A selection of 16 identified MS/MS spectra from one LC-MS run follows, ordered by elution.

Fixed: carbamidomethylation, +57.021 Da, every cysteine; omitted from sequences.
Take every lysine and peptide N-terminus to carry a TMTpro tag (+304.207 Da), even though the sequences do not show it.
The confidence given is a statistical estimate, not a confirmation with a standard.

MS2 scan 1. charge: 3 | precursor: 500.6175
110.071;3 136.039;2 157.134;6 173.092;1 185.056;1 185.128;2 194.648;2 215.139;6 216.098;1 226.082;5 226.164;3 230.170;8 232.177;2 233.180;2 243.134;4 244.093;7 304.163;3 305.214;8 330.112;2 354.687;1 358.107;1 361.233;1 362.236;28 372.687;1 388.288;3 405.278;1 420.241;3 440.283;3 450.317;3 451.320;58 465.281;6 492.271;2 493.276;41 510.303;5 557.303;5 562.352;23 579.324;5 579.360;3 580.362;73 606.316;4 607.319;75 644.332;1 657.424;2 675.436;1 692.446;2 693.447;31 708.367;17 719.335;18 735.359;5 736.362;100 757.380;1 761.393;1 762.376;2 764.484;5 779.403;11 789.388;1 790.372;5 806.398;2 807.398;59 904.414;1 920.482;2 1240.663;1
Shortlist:
  GMNEALEK: 0.99
Bond coverage: 7 of 7
Fragment ions: 451.320: y1; 226.164: y1++; 580.362: y2; 693.447: y3; 764.484: y4; 362.236: b1; 493.276: b2; 607.319: b3; 736.362: b4; 807.398: b5; 920.482: b6; 562.352: y2-H2O; 675.436: y3-H2O; 719.335: b4-NH3; 789.388: b5-H2O; 790.372: b5-NH3; 465.281: a2; 579.324: a3; 708.367: a4; 779.403: a5; 157.134: int AL-CO; 185.128: int AL; 215.139: int LE-CO; 216.098: int NE-CO; 226.082: int NE-H2O; 243.134: int LE; 244.093: int NE; 305.214: whole tag

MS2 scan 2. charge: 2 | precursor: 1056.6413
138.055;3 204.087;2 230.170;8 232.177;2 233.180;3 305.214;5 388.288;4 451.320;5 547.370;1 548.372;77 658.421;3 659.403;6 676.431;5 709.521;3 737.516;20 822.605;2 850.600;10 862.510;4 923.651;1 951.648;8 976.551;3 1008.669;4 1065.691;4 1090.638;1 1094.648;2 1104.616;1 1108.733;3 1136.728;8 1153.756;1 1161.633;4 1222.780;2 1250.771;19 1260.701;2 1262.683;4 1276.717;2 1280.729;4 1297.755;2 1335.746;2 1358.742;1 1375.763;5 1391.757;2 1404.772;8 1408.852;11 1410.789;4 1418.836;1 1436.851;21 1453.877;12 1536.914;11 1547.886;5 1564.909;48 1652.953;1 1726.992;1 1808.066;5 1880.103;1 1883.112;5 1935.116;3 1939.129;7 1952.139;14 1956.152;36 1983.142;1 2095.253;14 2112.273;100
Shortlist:
  KLTGGANWQPK: 0.99
Bond coverage: 10 of 10
Fragment ions: 451.320: y1; 548.372: y2; 676.431: y3; 862.510: y4; 976.551: y5; 1104.616: y7; 1161.633: y8; 1262.683: y9; 1375.763: y10; 737.516: b1; 850.600: b2; 951.648: b3; 1008.669: b4; 1065.691: b5; 1136.728: b6; 1250.771: b7; 1436.851: b8; 1564.909: b9; 658.421: y3-H2O; 659.403: y3-NH3; 1358.742: y10-NH3; 1418.836: b8-H2O; 1547.886: b9-NH3; 709.521: a1; 822.605: a2; 923.651: a3; 1108.733: a6; 1222.780: a7; 1408.852: a8; 1536.914: a9; 2112.273: p; 305.214: whole tag

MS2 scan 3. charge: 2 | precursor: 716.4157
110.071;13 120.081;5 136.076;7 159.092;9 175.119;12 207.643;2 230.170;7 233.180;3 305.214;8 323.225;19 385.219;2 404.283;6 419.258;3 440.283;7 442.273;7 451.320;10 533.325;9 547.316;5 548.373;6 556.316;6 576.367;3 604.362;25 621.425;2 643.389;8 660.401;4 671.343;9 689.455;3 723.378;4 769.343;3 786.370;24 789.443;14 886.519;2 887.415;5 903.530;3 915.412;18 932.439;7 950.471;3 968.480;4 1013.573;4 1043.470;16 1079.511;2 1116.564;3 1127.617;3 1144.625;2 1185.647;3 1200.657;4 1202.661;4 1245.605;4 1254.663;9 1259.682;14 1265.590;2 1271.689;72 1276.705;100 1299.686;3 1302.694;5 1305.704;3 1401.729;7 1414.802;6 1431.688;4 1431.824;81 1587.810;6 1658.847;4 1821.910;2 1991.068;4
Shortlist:
  NQLEIQNLR: 0.90
Bond coverage: 6 of 8
Fragment ions: 175.119: y1; 643.389: y5; 1013.573: y8; 419.258: b1; 547.316: b2; 660.401: b3; 789.443: b4; 1144.625: b7; 385.219: y3-NH3; 1431.824: p; 305.214: whole tag

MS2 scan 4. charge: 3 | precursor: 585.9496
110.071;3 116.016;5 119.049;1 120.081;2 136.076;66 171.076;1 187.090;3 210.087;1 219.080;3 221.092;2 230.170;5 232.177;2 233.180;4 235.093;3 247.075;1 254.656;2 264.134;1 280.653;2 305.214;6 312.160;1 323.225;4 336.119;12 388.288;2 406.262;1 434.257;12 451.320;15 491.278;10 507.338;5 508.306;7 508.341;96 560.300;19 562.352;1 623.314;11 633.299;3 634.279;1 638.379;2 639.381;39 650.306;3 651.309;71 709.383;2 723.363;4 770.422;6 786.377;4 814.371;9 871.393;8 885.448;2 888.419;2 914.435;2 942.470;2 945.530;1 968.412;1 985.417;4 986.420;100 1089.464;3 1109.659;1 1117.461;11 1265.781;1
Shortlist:
  EGCYGDMMGK: 0.99
Bond coverage: 9 of 9
Fragment ions: 451.320: y1; 508.341: y2; 639.381: y3; 770.422: y4; 885.448: y5; 942.470: y6; 434.257: b1; 491.278: b2; 651.309: b3; 814.371: b4; 871.393: b5; 986.420: b6; 1117.461: b7; 633.299: b3-H2O; 968.412: b6-H2O; 406.262: a1; 623.314: a3; 786.377: a4; 1089.464: a7; 219.080: int DM-CO; 221.092: int YG; 247.075: int DM; 336.119: int YGD; 136.076: imm(Y); 305.214: whole tag

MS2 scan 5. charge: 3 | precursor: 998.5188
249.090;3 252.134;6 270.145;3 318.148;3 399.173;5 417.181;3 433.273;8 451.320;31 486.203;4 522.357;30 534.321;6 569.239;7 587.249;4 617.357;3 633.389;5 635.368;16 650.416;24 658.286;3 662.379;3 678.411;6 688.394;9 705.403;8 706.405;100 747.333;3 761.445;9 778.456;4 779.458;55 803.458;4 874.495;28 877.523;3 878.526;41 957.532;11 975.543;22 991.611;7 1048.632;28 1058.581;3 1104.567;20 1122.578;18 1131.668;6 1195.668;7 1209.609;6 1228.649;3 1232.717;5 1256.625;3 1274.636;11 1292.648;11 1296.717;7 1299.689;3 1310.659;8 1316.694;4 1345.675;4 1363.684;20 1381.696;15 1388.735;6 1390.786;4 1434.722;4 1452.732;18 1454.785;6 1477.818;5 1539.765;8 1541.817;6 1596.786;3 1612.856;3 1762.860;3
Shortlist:
  QTTAPATM[+15.9949]STAASGTTM[+15.9949]GLVEQAK: 0.99
Bond coverage: 23 of 23
Fragment ions: 451.320: y1; 522.357: y2; 650.416: y3; 779.458: y4; 878.526: y5; 991.611: y6; 1048.632: y7; 1195.668: y8; 1296.717: y9; 1454.785: y11; 1541.817: y12; 1612.856: y13; 433.273: b1; 534.321: b2; 635.368: b3; 706.405: b4; 803.458: b5; 874.495: b6; 975.543: b7; 1122.578: b8; 1209.609: b9; 1310.659: b10; 1381.696: b11; 1452.732: b12; 1539.765: b13; 1596.786: b14; 633.389: y3-NH3; 761.445: y4-H2O; 1131.668: y8-CH4SO; 1232.717: y9-CH4SO; 1390.786: y11-CH4SO; 1477.818: y12-CH4SO; 617.357: b3-H2O; 688.394: b4-H2O; 957.532: b7-H2O; 1058.581: b8-CH4SO; 1104.567: b8-H2O; 1292.648: b10-H2O; 1363.684: b11-H2O; 1388.735: b12-CH4SO; 1434.722: b12-H2O; 678.411: a4; 249.090: int TM[+15.9949]; 252.134: int TAP-H2O; 270.145: int TAP; 318.148: int M[+15.9949]GL; 417.181: int PATM[+15.9949]

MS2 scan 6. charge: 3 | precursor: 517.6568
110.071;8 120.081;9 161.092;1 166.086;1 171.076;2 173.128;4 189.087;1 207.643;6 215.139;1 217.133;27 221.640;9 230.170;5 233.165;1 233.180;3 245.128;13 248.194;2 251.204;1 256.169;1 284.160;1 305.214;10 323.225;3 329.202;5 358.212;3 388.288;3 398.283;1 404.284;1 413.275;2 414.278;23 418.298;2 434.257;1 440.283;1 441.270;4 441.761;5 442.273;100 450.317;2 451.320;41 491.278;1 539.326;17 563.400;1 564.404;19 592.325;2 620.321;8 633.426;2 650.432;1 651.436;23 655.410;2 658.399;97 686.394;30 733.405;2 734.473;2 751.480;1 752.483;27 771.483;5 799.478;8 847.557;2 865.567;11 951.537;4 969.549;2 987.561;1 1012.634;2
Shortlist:
  HPFLTSLK: 0.99
Bond coverage: 7 of 7
Fragment ions: 451.320: y1; 564.404: y2; 651.436: y3; 752.483: y4; 865.567: y5; 1012.634: y6; 442.273: b1; 221.640: b1++; 539.326: b2; 686.394: b3; 799.478: b4; 987.561: b6; 633.426: y3-H2O; 734.473: y4-H2O; 847.557: y5-H2O; 441.761: b5-H2O++; 969.549: b6-H2O; 414.278: a1; 658.399: a3; 771.483: a4; 161.092: int TS-CO; 171.076: int TS-H2O; 189.087: int TS; 215.139: int LT; 217.133: int PF-CO; 245.128: int PF; 358.212: int PFL; 110.071: imm(H); 120.081: imm(F); 305.214: whole tag

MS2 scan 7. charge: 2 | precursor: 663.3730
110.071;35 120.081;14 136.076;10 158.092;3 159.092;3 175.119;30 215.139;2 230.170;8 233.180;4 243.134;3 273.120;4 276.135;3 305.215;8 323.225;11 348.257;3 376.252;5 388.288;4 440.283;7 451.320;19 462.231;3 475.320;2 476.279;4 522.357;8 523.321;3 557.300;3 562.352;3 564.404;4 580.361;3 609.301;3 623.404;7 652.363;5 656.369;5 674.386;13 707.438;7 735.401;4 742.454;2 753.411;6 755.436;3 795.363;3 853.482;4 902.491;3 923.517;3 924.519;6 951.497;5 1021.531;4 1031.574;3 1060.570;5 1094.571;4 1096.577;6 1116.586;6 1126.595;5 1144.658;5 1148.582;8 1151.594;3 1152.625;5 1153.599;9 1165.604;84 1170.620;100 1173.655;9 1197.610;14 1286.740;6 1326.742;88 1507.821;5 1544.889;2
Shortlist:
  AFETVAIDR: 0.85
  AFETVALDR: 0.05
Bond coverage: 6 of 8
Fragment ions for the leading candidate: 175.119: y1; 674.386: y6; 376.252: b1; 523.321: b2; 652.363: b3; 753.411: b4; 923.517: b6; 158.092: y1-NH3; 273.120: y2-NH3; 656.369: y6-H2O; 735.401: b4-H2O; 348.257: a1; 120.081: imm(F); 305.215: whole tag

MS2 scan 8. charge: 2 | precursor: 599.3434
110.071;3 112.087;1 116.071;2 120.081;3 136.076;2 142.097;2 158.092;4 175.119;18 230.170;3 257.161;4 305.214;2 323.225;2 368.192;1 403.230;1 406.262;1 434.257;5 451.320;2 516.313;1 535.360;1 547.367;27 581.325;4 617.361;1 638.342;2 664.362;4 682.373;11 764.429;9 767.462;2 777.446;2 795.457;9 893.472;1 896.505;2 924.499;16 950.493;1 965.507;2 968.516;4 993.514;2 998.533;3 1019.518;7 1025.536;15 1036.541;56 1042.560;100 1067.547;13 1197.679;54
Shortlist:
  EFTLEVR: 0.99
Bond coverage: 6 of 6
Fragment ions: 175.119: y1; 403.230: y3; 516.313: y4; 617.361: y5; 764.429: y6; 434.257: b1; 581.325: b2; 682.373: b3; 795.457: b4; 924.499: b5; 158.092: y1-NH3; 257.161: y2-NH3; 664.362: b3-H2O; 777.446: b4-H2O; 406.262: a1; 767.462: a4; 896.505: a5; 1197.679: p; 112.087: imm(R-NH3); 120.081: imm(F); 305.214: whole tag

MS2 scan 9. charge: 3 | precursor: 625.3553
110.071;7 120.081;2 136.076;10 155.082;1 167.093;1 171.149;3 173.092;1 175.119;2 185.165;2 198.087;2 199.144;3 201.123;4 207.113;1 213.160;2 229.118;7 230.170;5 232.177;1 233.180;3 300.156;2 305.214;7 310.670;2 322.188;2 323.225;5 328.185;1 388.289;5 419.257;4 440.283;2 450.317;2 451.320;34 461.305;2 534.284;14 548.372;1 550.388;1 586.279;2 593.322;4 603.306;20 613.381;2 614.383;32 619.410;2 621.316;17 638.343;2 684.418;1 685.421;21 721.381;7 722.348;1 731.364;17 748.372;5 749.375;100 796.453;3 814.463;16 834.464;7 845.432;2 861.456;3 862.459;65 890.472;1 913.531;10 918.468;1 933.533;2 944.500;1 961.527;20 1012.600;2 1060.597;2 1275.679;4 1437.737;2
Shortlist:
  NDSQLVVEAYK: 0.99
Bond coverage: 10 of 10
Fragment ions: 451.320: y1; 614.383: y2; 685.421: y3; 814.463: y4; 913.531: y5; 1012.600: y6; 419.257: b1; 534.284: b2; 621.316: b3; 749.375: b4; 862.459: b5; 961.527: b6; 1060.597: b7; 796.453: y4-H2O; 603.306: b3-H2O; 731.364: b4-H2O; 845.432: b5-NH3; 944.500: b6-NH3; 593.322: a3; 721.381: a4; 834.464: a5; 933.533: a6; 171.149: int VV-CO; 185.165: int LV-CO; 199.144: int VV; 201.123: int VE-CO; 213.160: int LV; 229.118: int VE; 300.156: int VEA; 328.185: int VVE; 440.283: int QLVV; 136.076: imm(Y); 305.214: whole tag

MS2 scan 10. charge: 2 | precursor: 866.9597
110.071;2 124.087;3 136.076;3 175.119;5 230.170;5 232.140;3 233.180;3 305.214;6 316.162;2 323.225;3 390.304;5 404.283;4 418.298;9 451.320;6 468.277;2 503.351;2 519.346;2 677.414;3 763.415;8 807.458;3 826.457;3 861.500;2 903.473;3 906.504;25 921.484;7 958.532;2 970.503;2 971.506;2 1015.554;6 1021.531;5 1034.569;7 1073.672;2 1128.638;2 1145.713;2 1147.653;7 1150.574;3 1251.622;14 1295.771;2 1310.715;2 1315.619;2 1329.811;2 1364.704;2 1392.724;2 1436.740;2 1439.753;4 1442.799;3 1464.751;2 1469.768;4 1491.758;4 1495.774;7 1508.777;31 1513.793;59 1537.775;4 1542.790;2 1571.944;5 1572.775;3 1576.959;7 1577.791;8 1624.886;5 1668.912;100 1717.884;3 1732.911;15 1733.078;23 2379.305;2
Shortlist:
  ITEDGTLLYTM[+15.9949]R: 0.90
Bond coverage: 8 of 11
Fragment ions: 175.119: y1; 970.503: y8; 1315.619: y11; 418.298: b1; 519.346: b2; 763.415: b4; 921.484: b6; 1034.569: b7; 1147.653: b8; 1310.715: b9; 906.504: y8-CH4SO; 1021.531: y9-CH4SO; 1150.574: y10-CH4SO; 1251.622: y11-CH4SO; 903.473: b6-H2O; 390.304: a1; 1732.911: p; 136.076: imm(Y); 305.214: whole tag; 971.506: y8 isotope

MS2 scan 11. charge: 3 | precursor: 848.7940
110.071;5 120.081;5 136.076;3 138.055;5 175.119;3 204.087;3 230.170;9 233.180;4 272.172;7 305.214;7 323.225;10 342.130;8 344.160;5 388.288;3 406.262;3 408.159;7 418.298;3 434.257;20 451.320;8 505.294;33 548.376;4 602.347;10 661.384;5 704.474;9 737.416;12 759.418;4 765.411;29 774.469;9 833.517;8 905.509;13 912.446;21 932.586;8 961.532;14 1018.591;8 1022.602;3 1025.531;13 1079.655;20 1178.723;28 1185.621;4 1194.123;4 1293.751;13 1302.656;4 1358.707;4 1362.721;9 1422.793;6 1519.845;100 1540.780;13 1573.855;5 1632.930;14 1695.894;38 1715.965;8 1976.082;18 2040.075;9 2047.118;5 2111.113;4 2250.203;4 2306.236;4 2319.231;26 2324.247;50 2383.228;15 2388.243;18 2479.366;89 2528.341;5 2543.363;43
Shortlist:
  EAPYM[+15.9949]LPEDVFVEKPR: 0.99
Bond coverage: 15 of 15
Fragment ions: 175.119: y1; 272.172: y2; 704.474: y3; 833.517: y4; 932.586: y5; 1079.655: y6; 1178.723: y7; 1293.751: y8; 1422.793: y9; 1519.845: y10; 1632.930: y11; 2040.075: y14; 2111.113: y15; 434.257: b1; 505.294: b2; 602.347: b3; 765.411: b4; 912.446: b5; 1025.531: b6; 1185.621: b15++; 1715.965: y12-CH4SO; 1976.082: y14-CH4SO; 2047.118: y15-CH4SO; 961.532: b6-CH4SO; 1302.656: b9-CH4SO; 406.262: a1; 737.416: a4; 342.130: int PED; 408.159: int PYM[+15.9949]; 120.081: imm(F); 136.076: imm(Y); 305.214: whole tag

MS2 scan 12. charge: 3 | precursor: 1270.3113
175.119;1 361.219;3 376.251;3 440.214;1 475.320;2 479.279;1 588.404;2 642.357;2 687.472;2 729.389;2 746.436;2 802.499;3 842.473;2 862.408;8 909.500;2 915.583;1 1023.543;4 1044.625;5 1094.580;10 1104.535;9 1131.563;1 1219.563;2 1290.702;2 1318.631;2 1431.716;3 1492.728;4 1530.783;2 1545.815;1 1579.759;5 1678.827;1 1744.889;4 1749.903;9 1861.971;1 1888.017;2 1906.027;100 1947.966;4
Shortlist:
  SSPGLYNAPVQDSLQPTAVSPTYSSDISPVSPSR: 0.90
Bond coverage: 15 of 33
Fragment ions: 175.119: y1; 642.357: y6; 729.389: y7; 842.473: y8; 1131.563: y11; 1492.728: y14; 1579.759: y15; 1678.827: y16; 1947.966: y19; 479.279: b2; 746.436: b5; 909.500: b6; 1023.543: b7; 1094.580: b8; 1290.702: b10; 1861.971: b15; 440.214: int PVQD

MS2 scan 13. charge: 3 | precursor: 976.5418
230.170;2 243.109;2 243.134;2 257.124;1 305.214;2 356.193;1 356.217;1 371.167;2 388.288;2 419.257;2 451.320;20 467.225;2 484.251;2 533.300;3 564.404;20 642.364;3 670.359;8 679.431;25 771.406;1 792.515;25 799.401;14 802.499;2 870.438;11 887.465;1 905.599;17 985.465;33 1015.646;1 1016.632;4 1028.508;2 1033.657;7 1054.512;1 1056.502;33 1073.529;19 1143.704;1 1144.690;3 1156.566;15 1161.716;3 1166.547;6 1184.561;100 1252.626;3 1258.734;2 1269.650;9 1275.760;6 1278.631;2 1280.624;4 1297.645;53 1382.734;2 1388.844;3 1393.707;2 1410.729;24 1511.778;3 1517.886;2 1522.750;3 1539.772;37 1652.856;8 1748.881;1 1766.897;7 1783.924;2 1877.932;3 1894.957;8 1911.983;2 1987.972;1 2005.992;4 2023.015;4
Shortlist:
  NGGHEADAQILELNQQLLDLK: 0.99
Bond coverage: 19 of 20
Fragment ions: 451.320: y1; 564.404: y2; 679.431: y3; 792.515: y4; 905.599: y5; 1033.657: y6; 1161.716: y7; 1275.760: y8; 1388.844: y9; 1517.886: y10; 419.257: b1; 533.300: b3; 670.359: b4; 799.401: b5; 870.438: b6; 985.465: b7; 1056.502: b8; 1184.561: b9; 1297.645: b10; 1410.729: b11; 1539.772: b12; 1652.856: b13; 1766.897: b14; 1894.957: b15; 2023.015: b16; 1015.646: y6-H2O; 1016.632: y6-NH3; 1143.704: y7-H2O; 1144.690: y7-NH3; 1258.734: y8-NH3; 1166.547: b9-H2O; 1280.624: b10-NH3; 1393.707: b11-NH3; 1522.750: b12-NH3; 1748.881: b14-H2O; 1877.932: b15-NH3; 2005.992: b16-NH3; 642.364: a4; 771.406: a5; 1028.508: a8; 1156.566: a9; 1269.650: a10; 1382.734: a11; 1511.778: a12; 243.109: int NQ; 243.134: int LE; 257.124: int QQ; 356.193: int LNQ; 356.217: int ILE; 371.167: int NQQ; 484.251: int LNQQ; 305.214: whole tag

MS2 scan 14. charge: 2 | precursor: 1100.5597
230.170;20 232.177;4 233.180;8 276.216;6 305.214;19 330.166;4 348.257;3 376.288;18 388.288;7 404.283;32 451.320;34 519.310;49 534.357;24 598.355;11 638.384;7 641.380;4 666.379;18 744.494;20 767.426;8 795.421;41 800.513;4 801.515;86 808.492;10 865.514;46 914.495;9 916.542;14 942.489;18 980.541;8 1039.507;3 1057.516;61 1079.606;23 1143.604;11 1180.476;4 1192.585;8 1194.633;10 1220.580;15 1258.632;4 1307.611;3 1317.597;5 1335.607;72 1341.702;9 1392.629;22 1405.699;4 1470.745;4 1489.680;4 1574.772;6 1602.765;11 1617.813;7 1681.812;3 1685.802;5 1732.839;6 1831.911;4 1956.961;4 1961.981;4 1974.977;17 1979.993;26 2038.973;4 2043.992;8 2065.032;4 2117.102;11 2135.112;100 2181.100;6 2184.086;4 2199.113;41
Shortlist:
  VDFEFDYDGPLM[+15.9949]K: 0.99
Bond coverage: 12 of 12
Fragment ions: 451.320: y1; 598.355: y2; 808.492: y4; 865.514: y5; 980.541: y6; 1143.604: y7; 1258.632: y8; 1405.699: y9; 1681.812: y11; 404.283: b1; 519.310: b2; 666.379: b3; 795.421: b4; 942.489: b5; 1057.516: b6; 1220.580: b7; 1335.607: b8; 1392.629: b9; 1489.680: b10; 1602.765: b11; 534.357: y2-CH4SO; 744.494: y4-CH4SO; 801.515: y5-CH4SO; 916.542: y6-CH4SO; 1079.606: y7-CH4SO; 1194.633: y8-CH4SO; 1341.702: y9-CH4SO; 1470.745: y10-CH4SO; 1617.813: y11-CH4SO; 1732.839: y12-CH4SO; 1039.507: b6-H2O; 1317.597: b8-H2O; 1685.802: b12-CH4SO; 376.288: a1; 638.384: a3; 767.426: a4; 914.495: a5; 1192.585: a7; 1307.611: a8; 1574.772: a11; 305.214: whole tag

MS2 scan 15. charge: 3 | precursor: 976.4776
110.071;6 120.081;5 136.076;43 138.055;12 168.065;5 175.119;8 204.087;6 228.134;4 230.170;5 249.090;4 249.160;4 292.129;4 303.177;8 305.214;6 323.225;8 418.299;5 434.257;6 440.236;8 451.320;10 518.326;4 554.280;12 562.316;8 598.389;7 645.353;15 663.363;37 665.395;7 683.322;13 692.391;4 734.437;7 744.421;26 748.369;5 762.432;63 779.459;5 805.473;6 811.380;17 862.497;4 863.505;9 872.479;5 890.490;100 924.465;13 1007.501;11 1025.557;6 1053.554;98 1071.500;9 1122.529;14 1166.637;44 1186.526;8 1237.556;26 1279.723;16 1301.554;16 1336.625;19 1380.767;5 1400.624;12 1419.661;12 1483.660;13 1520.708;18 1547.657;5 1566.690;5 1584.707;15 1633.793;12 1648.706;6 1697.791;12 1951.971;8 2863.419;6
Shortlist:
  EQTVQYILTM[+15.9949]VDDM[+15.9949]LQENHQR: 0.99
Bond coverage: 20 of 20
Fragment ions: 175.119: y1; 303.177: y2; 440.236: y3; 554.280: y4; 683.322: y5; 811.380: y6; 924.465: y7; 1071.500: y8; 1186.526: y9; 1301.554: y10; 1400.624: y11; 1547.657: y12; 1648.706: y13; 434.257: b1; 562.316: b2; 663.363: b3; 762.432: b4; 890.490: b5; 1053.554: b6; 1166.637: b7; 1279.723: b8; 1380.767: b9; 1007.501: y8-CH4SO; 1122.529: y9-CH4SO; 1237.556: y10-CH4SO; 1336.625: y11-CH4SO; 1483.660: y12-CH4SO; 1584.707: y13-CH4SO; 1697.791: y14-CH4SO; 645.353: b3-H2O; 744.421: b4-H2O; 872.479: b5-H2O; 734.437: a4; 862.497: a5; 1025.557: a6; 228.134: int VQ; 249.090: int TM[+15.9949]; 292.129: int QY; 110.071: imm(H); 136.076: imm(Y); 305.214: whole tag

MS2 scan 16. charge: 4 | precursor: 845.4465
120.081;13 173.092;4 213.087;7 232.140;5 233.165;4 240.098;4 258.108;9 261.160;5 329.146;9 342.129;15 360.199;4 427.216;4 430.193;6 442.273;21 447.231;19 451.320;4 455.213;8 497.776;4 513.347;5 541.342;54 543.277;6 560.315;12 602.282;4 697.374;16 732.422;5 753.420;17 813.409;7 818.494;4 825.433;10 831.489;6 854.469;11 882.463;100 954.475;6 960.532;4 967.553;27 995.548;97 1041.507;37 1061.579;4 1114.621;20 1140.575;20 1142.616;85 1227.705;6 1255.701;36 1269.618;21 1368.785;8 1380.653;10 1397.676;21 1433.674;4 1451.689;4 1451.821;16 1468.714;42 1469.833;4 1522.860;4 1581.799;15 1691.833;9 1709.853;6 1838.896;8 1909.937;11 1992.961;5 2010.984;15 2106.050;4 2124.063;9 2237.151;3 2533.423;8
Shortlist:
  HVPDEIFLLTAEQIAQEVSEQHLSQGR: 0.99
Bond coverage: 24 of 26
Fragment ions: 232.140: y2; 360.199: y3; 447.231: y4; 560.315: y5; 697.374: y6; 825.433: y7; 954.475: y8; 1041.507: y9; 1140.575: y10; 1269.618: y11; 1397.676: y12; 1468.714: y13; 1581.799: y14; 1709.853: y15; 1838.896: y16; 1909.937: y17; 2010.984: y18; 2124.063: y19; 2237.151: y20; 442.273: b1; 541.342: b2; 753.420: b4; 882.463: b5; 995.548: b6; 1142.616: b7; 1255.701: b8; 1368.785: b9; 1469.833: b10; 1380.653: y12-NH3; 1451.689: y13-NH3; 1691.833: y15-H2O; 1992.961: y18-H2O; 2106.050: y19-H2O; 1451.821: b10-H2O; 1522.860: b11-H2O; 513.347: a2; 854.469: a5; 967.553: a6; 1114.621: a7; 1227.705: a8; 173.092: int TA; 213.087: int PD; 233.165: int IF-CO; 240.098: int EQ-H2O; 258.108: int EQ; 261.160: int IF; 329.146: int AEQ; 342.129: int PDE; 430.193: int TAEQ; 455.213: int PDEI; 602.282: int PDEIF; 120.081: imm(F)

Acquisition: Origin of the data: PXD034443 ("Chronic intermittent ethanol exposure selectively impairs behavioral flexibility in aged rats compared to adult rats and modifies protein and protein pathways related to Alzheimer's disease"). Biological source: Rattus norvegicus. Recorded for this sample: material: hippocampus; time: young adult (8 weeks old at start); tmt mix: ethanol gavage and water gavage rats; fraction: 22. Peptides were generated by digestion with trypsin. The peptides were measured on Q Exactive HF.